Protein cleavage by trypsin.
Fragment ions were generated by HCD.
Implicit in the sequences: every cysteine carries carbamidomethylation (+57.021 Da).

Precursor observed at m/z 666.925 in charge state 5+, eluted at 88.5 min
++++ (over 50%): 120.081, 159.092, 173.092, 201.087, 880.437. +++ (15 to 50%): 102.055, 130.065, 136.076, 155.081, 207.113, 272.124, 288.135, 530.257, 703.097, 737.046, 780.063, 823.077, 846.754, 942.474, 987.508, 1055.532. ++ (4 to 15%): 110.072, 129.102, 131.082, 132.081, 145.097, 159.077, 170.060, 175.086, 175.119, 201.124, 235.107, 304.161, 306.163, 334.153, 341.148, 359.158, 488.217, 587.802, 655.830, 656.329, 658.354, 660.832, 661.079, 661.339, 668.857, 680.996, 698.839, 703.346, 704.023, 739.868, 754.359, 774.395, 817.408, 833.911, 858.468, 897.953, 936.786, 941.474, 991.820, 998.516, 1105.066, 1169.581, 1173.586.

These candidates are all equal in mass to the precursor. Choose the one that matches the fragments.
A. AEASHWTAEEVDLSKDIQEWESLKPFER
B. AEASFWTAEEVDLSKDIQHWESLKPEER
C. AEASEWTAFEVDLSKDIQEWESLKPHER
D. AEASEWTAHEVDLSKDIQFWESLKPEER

It's B: AEASFWTAEEVDLSKDIQHWESLKPEER. Looking at matched b and y ions, we get 6 for A, 24 for B, 15 for C and 11 for D.

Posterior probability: 0.99
Fragment ions:
102.055: Imm-E
110.072: Imm-H
120.081: Imm-F
131.082: internal AS-CO
159.077: internal AS
159.092: Imm-W
173.092: a2
175.119: y1
201.087: b2
201.124: internal LS
207.113: internal SF-CO
235.107: internal SF
272.124: b3
288.135: internal WT
304.161: y2
334.153: internal FW
341.148: b4-H2O
359.158: b4
488.217: b5-H2O
530.257: y4
655.830: y10^2+
656.329: y10^2+ isotope
658.354: y5
704.023: y17^3+
737.046: y18^3+
780.063: y19^3+
823.077: y20^3+
833.911: y13^2+
846.754: y21^3+
858.468: y7
880.437: y22^3+
897.953: y14^2+
941.474: y15^2+
942.474: y23^3+
987.508: y8
1055.532: y17^2+
1105.066: y18^2+
1169.581: y19^2+
1173.586: y9